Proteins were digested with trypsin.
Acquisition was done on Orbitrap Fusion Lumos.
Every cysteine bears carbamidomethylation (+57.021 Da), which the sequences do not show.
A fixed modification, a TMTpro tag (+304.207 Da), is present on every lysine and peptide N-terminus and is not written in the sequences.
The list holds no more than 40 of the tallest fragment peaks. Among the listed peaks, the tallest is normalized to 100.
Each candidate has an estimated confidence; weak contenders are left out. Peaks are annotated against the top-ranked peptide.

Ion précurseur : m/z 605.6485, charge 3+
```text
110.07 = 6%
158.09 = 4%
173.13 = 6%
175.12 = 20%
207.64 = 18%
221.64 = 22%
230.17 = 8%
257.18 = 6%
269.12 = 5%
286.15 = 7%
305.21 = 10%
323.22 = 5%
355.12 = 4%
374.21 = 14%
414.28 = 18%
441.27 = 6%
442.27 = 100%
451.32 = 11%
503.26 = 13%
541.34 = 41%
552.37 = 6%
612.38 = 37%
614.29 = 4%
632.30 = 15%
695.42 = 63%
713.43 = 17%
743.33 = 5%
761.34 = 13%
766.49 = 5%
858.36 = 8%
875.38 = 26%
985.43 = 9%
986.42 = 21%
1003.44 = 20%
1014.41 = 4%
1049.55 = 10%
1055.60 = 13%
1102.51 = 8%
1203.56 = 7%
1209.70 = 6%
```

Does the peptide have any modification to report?
No reportable modification.

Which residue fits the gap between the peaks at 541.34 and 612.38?
Between the peaks lies a gap of 71.04, matching alanine (A), for which the residue mass is 71.04.

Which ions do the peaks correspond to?
110.07 is Imm-H; 158.09 is y(1)-NH3+; 175.12 is y(1)+; 221.64 is b(1)++; 286.15 is y(2)-NH3+; 305.21 is intact tag; 374.21 is y(3)+; 414.28 is a(1)+; 442.27 is b(1)+; 503.26 is y(4)+; 541.34 is b(2)+; 612.38 is b(3)+; 614.29 is y(5)-H2O+; 632.30 is y(5)+; 695.42 is b(4)-H2O+; 713.43 is b(4)+; 743.33 is y(6)-H2O+; 761.34 is y(6)+; 858.36 is y(7)-NH3+; 875.38 is y(7)+; 985.43 is y(8)-H2O+; 986.42 is y(8)-NH3+; 1003.44 is y(8)+; 1102.51 is y(9)+; 1203.56 is y(10)+

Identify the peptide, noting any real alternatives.
HVATVQNEEEAQR
Confidence: firm, 99%
Other contenders: n/a

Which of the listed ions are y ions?
y1, y3, y4, y5, y6, y7, y8, y9 and y10.